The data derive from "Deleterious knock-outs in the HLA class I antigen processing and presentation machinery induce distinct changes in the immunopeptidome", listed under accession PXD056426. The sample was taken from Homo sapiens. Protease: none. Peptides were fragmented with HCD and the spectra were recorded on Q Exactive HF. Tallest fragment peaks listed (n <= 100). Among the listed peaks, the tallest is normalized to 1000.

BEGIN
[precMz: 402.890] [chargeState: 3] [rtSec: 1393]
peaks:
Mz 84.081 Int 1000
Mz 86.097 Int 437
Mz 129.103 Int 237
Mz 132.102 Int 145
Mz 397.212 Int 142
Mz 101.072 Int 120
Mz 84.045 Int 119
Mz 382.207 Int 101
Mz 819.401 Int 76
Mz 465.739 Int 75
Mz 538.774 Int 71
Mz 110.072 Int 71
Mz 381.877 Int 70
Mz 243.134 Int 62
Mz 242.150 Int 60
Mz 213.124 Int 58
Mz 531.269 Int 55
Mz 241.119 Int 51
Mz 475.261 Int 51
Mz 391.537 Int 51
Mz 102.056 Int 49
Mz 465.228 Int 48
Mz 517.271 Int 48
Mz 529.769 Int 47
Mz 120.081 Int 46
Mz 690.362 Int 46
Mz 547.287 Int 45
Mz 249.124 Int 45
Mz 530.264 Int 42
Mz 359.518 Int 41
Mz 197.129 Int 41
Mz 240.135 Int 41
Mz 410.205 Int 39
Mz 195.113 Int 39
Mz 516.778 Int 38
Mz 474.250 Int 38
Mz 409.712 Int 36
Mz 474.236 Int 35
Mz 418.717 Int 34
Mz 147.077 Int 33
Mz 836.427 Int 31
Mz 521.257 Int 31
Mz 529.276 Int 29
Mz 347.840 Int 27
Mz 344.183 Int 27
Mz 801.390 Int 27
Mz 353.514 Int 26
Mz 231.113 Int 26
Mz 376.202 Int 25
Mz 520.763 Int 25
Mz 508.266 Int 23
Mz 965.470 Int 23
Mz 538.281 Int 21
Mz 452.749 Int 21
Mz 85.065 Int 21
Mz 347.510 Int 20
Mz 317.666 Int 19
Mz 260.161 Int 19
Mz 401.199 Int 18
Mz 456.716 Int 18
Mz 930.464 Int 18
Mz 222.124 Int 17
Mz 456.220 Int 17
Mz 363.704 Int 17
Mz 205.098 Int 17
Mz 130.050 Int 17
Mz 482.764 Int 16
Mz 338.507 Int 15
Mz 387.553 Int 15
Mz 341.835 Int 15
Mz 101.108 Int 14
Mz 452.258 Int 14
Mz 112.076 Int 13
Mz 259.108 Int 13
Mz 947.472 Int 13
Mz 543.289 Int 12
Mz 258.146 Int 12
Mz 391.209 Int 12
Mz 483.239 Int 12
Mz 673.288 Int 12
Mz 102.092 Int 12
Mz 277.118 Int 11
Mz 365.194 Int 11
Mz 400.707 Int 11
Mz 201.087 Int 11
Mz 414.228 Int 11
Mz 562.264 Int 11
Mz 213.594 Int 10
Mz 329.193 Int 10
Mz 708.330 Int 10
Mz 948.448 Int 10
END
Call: KEFEREKQL
Chance of being right: 99%
PTMs: none; Molecular formula: C53H87N15O17; Cleavages seen: 5 of 8; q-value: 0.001; Protein: Biogenesis of lysosome-related organelles complex 1 subunit 6 (BLOC1S6, Q9UL45); Observed mass: 1205.648 Da; Residues whose order the peaks leave open: K1-E2, F3-R5
Assignments: 84.045 = immonium E-H2O, 84.081 = immonium K-NH3, 86.097 = immonium L/I, 101.072 = immonium Q, 101.108 = a1, 102.056 = immonium E, 120.081 = immonium F, 132.102 = y1, 240.135 = b2-H2O, 241.119 = b2-NH3, 242.150 = y2-H2O, 243.134 = y2-NH3, 258.146 = b2, 260.161 = y2, 397.212 = precursor-NH3^3, 401.199 = b6-H2O^2, 410.205 = b6^2, 465.739 = b7-NH3^2, 474.250 = b7^2, 475.261 = y7^2, 529.276 = b8-H2O^2, 529.769 = b8-NH3^2, 531.269 = y8-NH3^2, 538.281 = b8^2, 543.289 = int(EREK), 562.264 = int(EFER), 690.362 = b5, 801.390 = b6-H2O, 819.401 = b6, 930.464 = b7-NH3